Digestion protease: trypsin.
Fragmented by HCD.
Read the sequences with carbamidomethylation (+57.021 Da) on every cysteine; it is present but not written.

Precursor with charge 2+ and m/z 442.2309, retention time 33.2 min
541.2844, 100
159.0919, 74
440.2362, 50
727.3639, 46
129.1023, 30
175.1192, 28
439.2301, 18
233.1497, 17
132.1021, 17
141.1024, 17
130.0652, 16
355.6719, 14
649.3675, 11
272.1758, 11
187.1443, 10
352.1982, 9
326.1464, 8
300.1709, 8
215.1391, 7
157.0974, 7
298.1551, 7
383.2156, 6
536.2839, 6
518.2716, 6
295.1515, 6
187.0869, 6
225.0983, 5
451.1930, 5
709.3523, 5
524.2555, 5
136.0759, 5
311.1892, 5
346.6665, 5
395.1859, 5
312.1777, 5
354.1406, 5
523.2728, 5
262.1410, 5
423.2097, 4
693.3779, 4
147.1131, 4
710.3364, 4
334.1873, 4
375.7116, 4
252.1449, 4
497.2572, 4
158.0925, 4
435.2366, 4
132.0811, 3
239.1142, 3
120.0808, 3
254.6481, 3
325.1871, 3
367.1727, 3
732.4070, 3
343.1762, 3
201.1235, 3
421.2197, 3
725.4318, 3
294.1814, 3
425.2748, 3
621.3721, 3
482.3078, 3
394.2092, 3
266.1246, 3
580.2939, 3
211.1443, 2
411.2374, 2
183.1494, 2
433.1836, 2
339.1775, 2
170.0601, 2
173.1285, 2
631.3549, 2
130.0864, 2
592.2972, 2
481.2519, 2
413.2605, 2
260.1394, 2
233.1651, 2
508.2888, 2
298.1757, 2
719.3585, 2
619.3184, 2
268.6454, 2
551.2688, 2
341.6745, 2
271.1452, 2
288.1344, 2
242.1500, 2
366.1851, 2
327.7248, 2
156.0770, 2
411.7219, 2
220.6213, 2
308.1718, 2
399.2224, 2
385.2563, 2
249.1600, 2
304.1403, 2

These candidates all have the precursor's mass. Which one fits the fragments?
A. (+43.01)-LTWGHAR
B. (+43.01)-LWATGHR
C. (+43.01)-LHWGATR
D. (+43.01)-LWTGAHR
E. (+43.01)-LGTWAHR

(+43.01)-LWTGAHR (D). Matched fragment ions of the b and y series: 7 for A, 8 for B, 4 for C, 10 for D and 6 for E.

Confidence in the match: 99%
Assigned peaks: 129.1023 a1, 157.0974 b1, 158.0925 y1-NH3, 159.0919 immonium W, 175.1192 y1, 220.6213 y4(2+), 260.1394 int. WT-CO, 262.1410 y5-H2O(2+), 266.1246 int. GAH, 271.1452 y5(2+), 288.1344 int. WT, 295.1515 y2-NH3, 312.1777 y2, 343.1762 b2, 355.6719 y6-NH3(2+), 366.1851 y3-NH3, 367.1727 int. TGAH, 383.2156 y3, 423.2097 y4-NH3, 440.2362 y4, 523.2728 y5-H2O, 524.2555 y5-NH3, 541.2844 y5, 710.3364 y6-NH3, 727.3639 y6